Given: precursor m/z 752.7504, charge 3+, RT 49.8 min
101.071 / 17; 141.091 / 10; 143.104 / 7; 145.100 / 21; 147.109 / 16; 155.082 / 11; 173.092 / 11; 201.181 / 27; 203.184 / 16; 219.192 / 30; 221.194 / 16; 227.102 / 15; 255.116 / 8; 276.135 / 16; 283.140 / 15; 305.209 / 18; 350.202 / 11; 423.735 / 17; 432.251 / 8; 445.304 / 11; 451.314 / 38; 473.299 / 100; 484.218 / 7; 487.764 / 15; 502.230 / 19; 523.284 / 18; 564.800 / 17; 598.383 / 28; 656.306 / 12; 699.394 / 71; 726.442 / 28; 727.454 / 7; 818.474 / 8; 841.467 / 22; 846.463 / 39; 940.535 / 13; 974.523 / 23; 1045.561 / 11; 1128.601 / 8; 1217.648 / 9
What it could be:
  [+304.2054]-PAPEFQATAVVDGAFK[+304.2054] - 99%
Error: -5.2 ppm
Peaks accounted for:
m/z 101.071: immonium Q
m/z 155.082: AT-H2O internal
m/z 173.092: AT internal
m/z 227.102: PE internal
m/z 276.135: FQ internal
m/z 305.209: intact tag
m/z 445.304: a2
m/z 451.314: y1
m/z 473.299: b2
m/z 502.230: PEFQ internal
m/z 598.383: y2
m/z 699.394: b4
m/z 726.442: y4
m/z 841.467: y5
m/z 846.463: b5
m/z 940.535: y6
m/z 974.523: b6
m/z 1045.561: b7
m/z 1128.601: b8-H2O
m/z 1217.648: b9

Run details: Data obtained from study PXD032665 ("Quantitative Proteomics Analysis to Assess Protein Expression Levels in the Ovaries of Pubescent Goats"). Taxonomy: Capra hircus. Sample details: strain: Anhui white goat; material: ovary; itraq mix: prepubertal and pubertal ovaries. Enzyme used for proteolysis: trypsin. Instrument = Q Exactive HF.